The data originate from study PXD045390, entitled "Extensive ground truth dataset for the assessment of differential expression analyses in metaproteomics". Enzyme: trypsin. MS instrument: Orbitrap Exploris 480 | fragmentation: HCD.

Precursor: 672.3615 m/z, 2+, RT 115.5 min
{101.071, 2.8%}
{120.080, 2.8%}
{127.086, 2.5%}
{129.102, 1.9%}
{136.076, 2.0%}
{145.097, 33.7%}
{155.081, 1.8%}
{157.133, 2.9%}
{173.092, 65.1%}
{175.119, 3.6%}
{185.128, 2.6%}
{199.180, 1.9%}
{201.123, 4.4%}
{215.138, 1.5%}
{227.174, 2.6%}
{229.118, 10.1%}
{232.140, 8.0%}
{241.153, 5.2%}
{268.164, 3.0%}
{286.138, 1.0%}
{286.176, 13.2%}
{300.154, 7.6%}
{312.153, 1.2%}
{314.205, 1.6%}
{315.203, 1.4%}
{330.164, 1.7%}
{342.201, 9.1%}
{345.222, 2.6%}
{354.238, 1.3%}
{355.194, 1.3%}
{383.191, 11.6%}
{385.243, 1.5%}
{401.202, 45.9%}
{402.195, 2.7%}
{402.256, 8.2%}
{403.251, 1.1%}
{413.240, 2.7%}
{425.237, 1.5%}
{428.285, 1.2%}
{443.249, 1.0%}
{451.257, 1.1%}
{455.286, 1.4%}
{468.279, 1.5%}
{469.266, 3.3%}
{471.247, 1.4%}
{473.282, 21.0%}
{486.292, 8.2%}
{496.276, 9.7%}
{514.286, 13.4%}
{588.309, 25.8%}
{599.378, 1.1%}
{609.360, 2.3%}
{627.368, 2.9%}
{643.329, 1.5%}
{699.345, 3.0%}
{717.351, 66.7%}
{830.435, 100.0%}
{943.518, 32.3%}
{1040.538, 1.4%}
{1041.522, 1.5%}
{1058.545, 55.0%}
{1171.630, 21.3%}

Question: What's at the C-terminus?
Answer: Arginine, i.e. R.

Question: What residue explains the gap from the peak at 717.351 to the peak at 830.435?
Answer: Gap 113.084: leucine or isoleucine (L/I), residue mass 113.084.

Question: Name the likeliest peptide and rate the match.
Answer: {"TALDILEDAGLGR": "confident"}

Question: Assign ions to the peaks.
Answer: y1+ = 175.119, y2+ = 232.140, y3+ = 345.222, y5+ = 473.282, y6+ = 588.309, y7+ = 717.351, y8+ = 830.435, y9+ = 943.518, y10+ = 1058.545, y11+ = 1171.630, b2+ = 173.092, b3+ = 286.176, b4+ = 401.202, b5+ = 514.286, b6+ = 627.368, y7-H2O+ = 699.345, y10-H2O+ = 1040.538, y10-NH3+ = 1041.522, b2-H2O+ = 155.081, b3-H2O+ = 268.164, b4-H2O+ = 383.191, b5-H2O+ = 496.276, b6-H2O+ = 609.360, a2+ = 145.097, a5+ = 486.292, a6+ = 599.378, internal-AL-CO = 157.133, internal-AL = 185.128, internal-IL-CO = 199.180, internal-LD-CO = 201.123, internal-IL = 227.174, internal-LD = 229.118, internal-ALD = 300.154, internal-LDI = 342.201, internal-ALDI = 413.240, internal-LDIL = 455.286, internal-DILE = 471.247

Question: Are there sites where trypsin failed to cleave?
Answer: No, none.

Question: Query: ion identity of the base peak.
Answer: That peak, m/z 830.435, is y8+: the last 8 residues (LEDAGLGR), charge 1+.

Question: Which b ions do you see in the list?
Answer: b2, b3, b4, b5 and b6.